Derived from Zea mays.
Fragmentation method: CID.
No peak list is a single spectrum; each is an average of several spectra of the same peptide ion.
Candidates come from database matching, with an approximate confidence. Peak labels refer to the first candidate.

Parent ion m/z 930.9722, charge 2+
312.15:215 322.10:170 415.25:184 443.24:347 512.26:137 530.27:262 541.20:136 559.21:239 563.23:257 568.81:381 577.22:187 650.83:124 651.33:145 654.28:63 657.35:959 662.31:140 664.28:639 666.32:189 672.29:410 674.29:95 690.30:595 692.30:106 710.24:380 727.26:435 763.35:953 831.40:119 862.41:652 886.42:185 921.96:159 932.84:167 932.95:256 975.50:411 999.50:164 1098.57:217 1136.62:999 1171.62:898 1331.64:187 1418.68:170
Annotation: b3-H2O 312.15 | a4 415.25 | b4 443.24 | b5-H2O 512.26 | b5 530.27 | y5 563.23 | a6 662.31 | y6 664.28 | y12(2+) 666.32 | b6-H2O 672.29 | b6 690.30 | y7 763.35 | y8 862.41 | b8 886.42 | parent-H2O(2+) 921.96 | y9 975.50 | b9 999.50 | b10 1098.57 | y11 1171.62 | y12 1331.64 | y13 1418.68
Plausible peptides:
1) LSEISC(cam)PVLVVTGDTDR (prob. 0.99)
Molecular formula: C78H133N21O29S | Explained intensity: 60% | Bond coverage: 8 of 16 | Order not shown by the fragments: L1-I4, P7-V8, G13-R17